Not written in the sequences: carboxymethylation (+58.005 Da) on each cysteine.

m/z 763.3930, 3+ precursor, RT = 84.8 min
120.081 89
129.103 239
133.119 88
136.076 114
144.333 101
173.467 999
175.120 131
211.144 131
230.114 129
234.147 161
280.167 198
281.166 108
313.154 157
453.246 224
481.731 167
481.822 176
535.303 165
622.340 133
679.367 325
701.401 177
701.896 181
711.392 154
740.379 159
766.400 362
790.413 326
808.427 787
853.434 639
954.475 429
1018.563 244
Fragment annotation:
234.147: y2 +SK
622.340: y6
679.367: y7 +G
766.400: y8 +S
853.434: y9 +S
954.475: y10 +T
313.154: b4
808.427: b9
1018.563: b11 +PL
129.103: y1-H2O
790.413: b9-H2O
211.144: int. LP
230.114: int. TQ
Sequence: GPTGPPSTLPLSTQTSSGSSTLSK (high, 90%)
PTMs: none | Chemical formula: C96H162N26O38 | Mass error: +1.2 ppm | Taxon: Homo sapiens

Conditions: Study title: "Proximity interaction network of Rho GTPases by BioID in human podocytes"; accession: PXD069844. The biological source of the sample is Homo sapiens. Sample details: material: immortalized podocytes, streptavidin pulldown; treatment: BioID bait Cdc42; genotype: wild type. The peptides come from proteins digested with trypsin. Tandem mass spectra were obtained on Orbitrap Fusion.